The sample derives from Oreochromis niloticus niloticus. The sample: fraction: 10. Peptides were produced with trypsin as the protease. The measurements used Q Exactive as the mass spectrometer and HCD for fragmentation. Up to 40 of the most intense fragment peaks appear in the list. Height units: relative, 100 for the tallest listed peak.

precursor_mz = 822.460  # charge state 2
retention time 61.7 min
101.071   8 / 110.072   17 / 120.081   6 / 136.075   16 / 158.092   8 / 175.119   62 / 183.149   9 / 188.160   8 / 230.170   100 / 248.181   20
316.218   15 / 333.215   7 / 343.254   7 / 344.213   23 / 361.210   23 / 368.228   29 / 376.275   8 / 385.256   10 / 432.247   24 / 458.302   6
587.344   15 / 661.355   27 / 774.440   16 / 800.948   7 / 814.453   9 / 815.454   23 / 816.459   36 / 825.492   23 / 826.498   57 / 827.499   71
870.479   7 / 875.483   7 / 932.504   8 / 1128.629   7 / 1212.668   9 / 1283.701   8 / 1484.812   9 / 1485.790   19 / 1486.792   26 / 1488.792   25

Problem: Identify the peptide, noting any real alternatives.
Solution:
#1 [+229.1629]-MATQLTGPVMPIR, probability 99%

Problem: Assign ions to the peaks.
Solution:
175.119: y1
385.256: y3
870.479: y8
1212.668: y11
1283.701: y12
361.210: b1
432.247: b2
661.355: b4
774.440: b5
875.483: b6
932.504: b7
1128.629: b9
158.092: y1-NH3
368.228: y3-NH3
333.215: a1
101.071: imm Q
230.170: whole tag